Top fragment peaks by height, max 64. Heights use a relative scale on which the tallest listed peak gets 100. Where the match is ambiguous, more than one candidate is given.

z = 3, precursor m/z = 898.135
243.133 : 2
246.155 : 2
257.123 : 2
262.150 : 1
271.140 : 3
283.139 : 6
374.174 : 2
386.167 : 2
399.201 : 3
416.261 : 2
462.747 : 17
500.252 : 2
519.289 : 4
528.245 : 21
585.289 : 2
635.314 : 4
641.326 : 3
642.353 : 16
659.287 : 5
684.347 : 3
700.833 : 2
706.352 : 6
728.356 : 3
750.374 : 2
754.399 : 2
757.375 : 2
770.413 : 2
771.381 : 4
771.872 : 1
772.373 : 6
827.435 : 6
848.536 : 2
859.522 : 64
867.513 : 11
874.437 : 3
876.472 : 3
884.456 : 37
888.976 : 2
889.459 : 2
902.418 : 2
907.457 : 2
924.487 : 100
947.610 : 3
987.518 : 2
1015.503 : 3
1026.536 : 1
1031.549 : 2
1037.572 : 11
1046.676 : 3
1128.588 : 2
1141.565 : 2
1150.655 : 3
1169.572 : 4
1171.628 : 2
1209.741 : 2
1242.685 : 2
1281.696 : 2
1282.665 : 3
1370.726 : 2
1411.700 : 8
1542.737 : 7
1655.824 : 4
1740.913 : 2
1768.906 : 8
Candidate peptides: {"[Carbamyl]-VQQELSRPGMLEMLLPGQPEAVAR": "very strong"}
Matched intensity: 68%; Protein match: Glutathione synthetase (GSS, P48637); Organism: Homo sapiens; Observed mass: 2691.383 Da; Residues whose order the peaks leave open: V1-Q2, P8-M10, P19-E20, A21-V22, A23-R24
Identified fragments:
243.133 : 2 [internal EL]
246.155 : 2 [y2+]
257.123 : 2 [internal QQ]
262.150 : 1 [unassigned]
271.140 : 3 [b2+]
283.139 : 6 [internal PGQ]
374.174 : 2 [internal MLE]
386.167 : 2 [internal QQE]
399.201 : 3 [b3+]
416.261 : 2 [y4+]
462.747 : 17 [y9++]
500.252 : 2 [unassigned]
519.289 : 4 [y10++]
528.245 : 21 [b4+]
585.289 : 2 [b10++]
635.314 : 4 [unassigned]
641.326 : 3 [b5+]
642.353 : 16 [y6+]
659.287 : 5 [internal PGMLEM]
684.347 : 3 [unassigned]
700.833 : 2 [unassigned]
706.352 : 6 [b12++]
728.356 : 3 [b6+]
750.374 : 2 [unassigned]
754.399 : 2 [unassigned]
757.375 : 2 [unassigned]
770.413 : 2 [y7+]
771.381 : 4 [unassigned]
771.872 : 1 [b13++]
772.373 : 6 [unassigned]
827.435 : 6 [y8+]
848.536 : 2 [unassigned]
859.522 : 64 [unassigned]
867.513 : 11 [unassigned]
874.437 : 3 [unassigned]
876.472 : 3 [unassigned]
884.456 : 37 [b7+]
888.976 : 2 [unassigned]
889.459 : 2 [unassigned]
902.418 : 2 [unassigned]
907.457 : 2 [y9-NH3+]
924.487 : 100 [y9+]
947.610 : 3 [unassigned]
987.518 : 2 [unassigned]
1015.503 : 3 [unassigned]
1026.536 : 1 [y19++]
1031.549 : 2 [unassigned]
1037.572 : 11 [y10+]
1046.676 : 3 [unassigned]
1128.588 : 2 [unassigned]
1141.565 : 2 [unassigned]
1150.655 : 3 [y11+]
1169.572 : 4 [b10+]
1171.628 : 2 [unassigned]
1209.741 : 2 [unassigned]
1242.685 : 2 [unassigned]
1281.696 : 2 [y12+]
1282.665 : 3 [b11+]
1370.726 : 2 [unassigned]
1411.700 : 8 [b12+]
1542.737 : 7 [b13+]
1655.824 : 4 [b14+]
1740.913 : 2 [a15+]
1768.906 : 8 [b15+]

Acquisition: Source organism: Homo sapiens. Experimental condition: strain: BT-474; material: cultured breast cancer cells; extract: full proteome, hydrophilic strong anion exchange fractionation; fraction: 7. Protease for the digest: trypsin. Precursors were fragmented using HCD.